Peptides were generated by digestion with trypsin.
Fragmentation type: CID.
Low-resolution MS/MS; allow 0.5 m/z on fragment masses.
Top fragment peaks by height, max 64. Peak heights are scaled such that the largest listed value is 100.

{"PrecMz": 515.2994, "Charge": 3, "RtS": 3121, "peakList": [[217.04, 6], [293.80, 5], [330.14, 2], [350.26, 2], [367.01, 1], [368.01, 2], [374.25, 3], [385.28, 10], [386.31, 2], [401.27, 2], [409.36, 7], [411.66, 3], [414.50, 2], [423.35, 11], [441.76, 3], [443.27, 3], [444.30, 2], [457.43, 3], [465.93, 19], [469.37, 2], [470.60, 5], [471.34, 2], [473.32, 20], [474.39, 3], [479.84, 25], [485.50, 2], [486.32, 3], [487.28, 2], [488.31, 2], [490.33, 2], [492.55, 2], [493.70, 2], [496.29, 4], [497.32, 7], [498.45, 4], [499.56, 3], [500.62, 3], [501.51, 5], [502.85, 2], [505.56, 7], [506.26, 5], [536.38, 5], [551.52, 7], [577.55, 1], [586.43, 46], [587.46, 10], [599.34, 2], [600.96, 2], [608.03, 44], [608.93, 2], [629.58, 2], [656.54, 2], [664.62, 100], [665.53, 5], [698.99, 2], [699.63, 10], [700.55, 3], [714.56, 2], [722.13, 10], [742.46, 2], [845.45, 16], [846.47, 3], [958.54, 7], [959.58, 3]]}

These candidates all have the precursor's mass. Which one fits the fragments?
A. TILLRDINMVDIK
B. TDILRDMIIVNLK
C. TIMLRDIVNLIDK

B fits best.

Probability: 0.99
Peak assignments: y3 (374.25); y4 (473.32); y5 (586.43); y5++ (293.80); y6++ (350.26); y9++ (551.52); y10++ (608.03); y11++ (664.62); y12++ (722.13); b2 (217.04); b3 (330.14); b4 (443.27); b5 (599.34); b7 (845.45); b7++ (423.35); b8 (958.54); b8++ (479.84); b9++ (536.38); b12++ or y6 (699.63); y4 M+1 (474.39); y5 M+1 (587.46); b7 M+1 (846.47); b8 M+1 (959.58)